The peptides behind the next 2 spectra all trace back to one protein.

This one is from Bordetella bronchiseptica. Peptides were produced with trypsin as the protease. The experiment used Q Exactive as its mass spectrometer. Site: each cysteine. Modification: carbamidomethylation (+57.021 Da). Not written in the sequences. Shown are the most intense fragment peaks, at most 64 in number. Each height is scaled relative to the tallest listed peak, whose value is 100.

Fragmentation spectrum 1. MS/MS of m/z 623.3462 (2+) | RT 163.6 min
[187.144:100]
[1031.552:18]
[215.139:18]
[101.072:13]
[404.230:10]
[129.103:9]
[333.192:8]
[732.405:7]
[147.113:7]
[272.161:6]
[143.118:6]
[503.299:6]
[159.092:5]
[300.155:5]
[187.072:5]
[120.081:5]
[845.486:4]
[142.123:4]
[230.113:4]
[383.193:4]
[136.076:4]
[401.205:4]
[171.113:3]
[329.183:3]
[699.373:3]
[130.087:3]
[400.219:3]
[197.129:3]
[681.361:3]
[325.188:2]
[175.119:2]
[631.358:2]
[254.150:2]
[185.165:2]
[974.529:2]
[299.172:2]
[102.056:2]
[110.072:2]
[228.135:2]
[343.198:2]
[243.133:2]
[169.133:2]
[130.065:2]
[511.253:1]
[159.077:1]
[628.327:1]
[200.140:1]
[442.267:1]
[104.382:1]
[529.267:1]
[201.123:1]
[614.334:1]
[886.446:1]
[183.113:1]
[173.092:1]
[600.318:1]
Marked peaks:
m/z 147.113: y1 +K
m/z 333.192: y2 +W
m/z 404.230: y3 +A
m/z 503.299: y4 +V
m/z 631.358: y5 +Q
m/z 732.405: y6 +T
m/z 845.486: y7 +L
m/z 974.529: y8 +E
m/z 1031.552: y9 +G
m/z 215.139: b2 +TL
m/z 272.161: b3 +G
m/z 401.205: b4 +E
m/z 129.103: y1-18
m/z 130.087: y1-17
m/z 197.129: b2-18
m/z 254.150: b3-18
m/z 383.193: b4-18
m/z 187.144: a2
m/z 143.118: int(LG-28)
m/z 159.077: int(GE-28)
m/z 171.113: int(LG)
m/z 187.072: int(GE)
m/z 200.140: int(QV-28)
m/z 228.135: int(QV)
m/z 230.113: int(TQ)
m/z 243.133: int(EL)
m/z 299.172: int(QVA)
m/z 300.155: int(LGE)
m/z 325.188: int(LTQ-18)
m/z 329.183: int(TQV)
m/z 343.198: int(LTQ)
m/z 400.219: int(TQVA)
m/z 442.267: int(LTQV)
m/z 101.072: immonium Q
m/z 102.056: immonium E
m/z 159.092: immonium W
Shortlist:
  TLGELTQVAWK (prob. 0.99)

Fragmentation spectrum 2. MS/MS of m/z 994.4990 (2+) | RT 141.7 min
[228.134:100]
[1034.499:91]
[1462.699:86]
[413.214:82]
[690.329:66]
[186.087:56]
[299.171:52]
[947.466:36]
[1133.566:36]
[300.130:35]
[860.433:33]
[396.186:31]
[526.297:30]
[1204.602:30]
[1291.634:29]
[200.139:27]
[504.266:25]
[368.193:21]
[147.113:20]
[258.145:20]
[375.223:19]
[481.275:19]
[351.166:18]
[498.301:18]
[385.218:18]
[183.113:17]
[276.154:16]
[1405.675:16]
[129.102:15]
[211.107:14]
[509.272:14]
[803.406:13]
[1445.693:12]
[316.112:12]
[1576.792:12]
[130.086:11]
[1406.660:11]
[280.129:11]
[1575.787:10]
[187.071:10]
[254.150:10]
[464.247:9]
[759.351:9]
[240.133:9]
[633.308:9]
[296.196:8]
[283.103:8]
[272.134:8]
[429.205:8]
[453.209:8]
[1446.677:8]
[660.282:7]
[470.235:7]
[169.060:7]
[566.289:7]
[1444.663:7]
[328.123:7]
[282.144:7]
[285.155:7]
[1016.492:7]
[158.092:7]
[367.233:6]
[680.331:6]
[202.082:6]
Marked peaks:
m/z 147.113: y1 +K
m/z 276.154: y2 +E
m/z 375.223: y3 +V
m/z 504.266: y4 +E
m/z 633.308: y5 +E
m/z 690.329: y6 +G
m/z 803.406: y7 +I
m/z 860.433: y8 +G
m/z 947.466: y9 +S
m/z 1034.499: y10 +S
m/z 1133.566: y11 +V
m/z 1204.602: y12 +A
m/z 1291.634: y13 +S
m/z 1405.675: y14 +N
m/z 1462.699: y15 +G
m/z 1575.787: y16 +I
m/z 228.134: b2 +IN
m/z 299.171: b3 +A
m/z 413.214: b4 +N
m/z 526.297: b5 +I
m/z 129.102: y1-18
m/z 130.086: y1-17
m/z 258.145: y2-18
m/z 1016.492: y10-18
m/z 211.107: b2-17
m/z 282.144: b3-17
m/z 396.186: b4-17
m/z 509.272: b5-17
m/z 566.289: b6-17
m/z 680.331: b7-17
m/z 200.139: a2
m/z 385.218: a4
m/z 498.301: a5
m/z 158.092: int(NA-28)
m/z 169.060: int(GE-18)
m/z 186.087: int(NA)
m/z 187.071: int(GE)
m/z 202.082: int(NS)
m/z 285.155: int(NIG)
m/z 300.130: int(NAN)
m/z 316.112: int(GEE)
m/z 1576.792: y16 iso1
Shortlist:
  INANIGNSAVSSGIGEEVEK (prob. 0.99)

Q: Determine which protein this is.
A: Phosphomethylpyrimidine synthase (thiC, Q7WQM6).

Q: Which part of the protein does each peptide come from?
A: INANIGNSAVSSGIGEEVEK (239-258), TLGELTQVAWK (418-428).

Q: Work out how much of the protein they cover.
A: Of the 637 residues in the protein, the peptides cover 31, or 5%.